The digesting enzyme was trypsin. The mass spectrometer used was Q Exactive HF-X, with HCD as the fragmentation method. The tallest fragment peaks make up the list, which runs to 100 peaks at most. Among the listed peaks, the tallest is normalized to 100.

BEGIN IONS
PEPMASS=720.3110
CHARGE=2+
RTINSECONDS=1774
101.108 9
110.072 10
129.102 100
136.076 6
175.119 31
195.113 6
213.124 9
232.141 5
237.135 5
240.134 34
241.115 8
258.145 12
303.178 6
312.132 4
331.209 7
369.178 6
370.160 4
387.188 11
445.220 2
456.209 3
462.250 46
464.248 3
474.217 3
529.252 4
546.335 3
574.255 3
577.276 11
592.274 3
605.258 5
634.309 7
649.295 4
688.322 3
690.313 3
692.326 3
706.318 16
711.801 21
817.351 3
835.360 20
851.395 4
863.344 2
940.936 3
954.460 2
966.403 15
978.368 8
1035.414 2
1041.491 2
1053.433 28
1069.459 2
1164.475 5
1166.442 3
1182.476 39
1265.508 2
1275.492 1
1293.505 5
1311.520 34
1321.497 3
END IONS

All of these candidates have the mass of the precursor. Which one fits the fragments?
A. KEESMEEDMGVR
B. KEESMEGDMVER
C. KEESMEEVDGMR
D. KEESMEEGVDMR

Option A. The number of matched b and y ions is 18 for A, 13 for B, 14 for C and 14 for D.

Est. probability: 99%
Fragment matches:
101.108 → a1
175.119 → y1
240.134 → b2-H2O
241.115 → b2-NH3
258.145 → b2
331.209 → y3
369.178 → b3-H2O
370.160 → b3-NH3
387.188 → b3
445.220 → y4-NH3
456.209 → b4-H2O
462.250 → y4
474.217 → b4
577.276 → y5
605.258 → b5
706.318 → y6
711.801 → prec-NH3 2+
817.351 → y7-H2O
835.360 → y7
863.344 → b7
966.403 → y8
978.368 → b8
1035.414 → y9-H2O
1053.433 → y9
1164.475 → y10-H2O
1166.442 → b10
1182.476 → y10
1265.508 → b11
1293.505 → y11-H2O
1311.520 → y11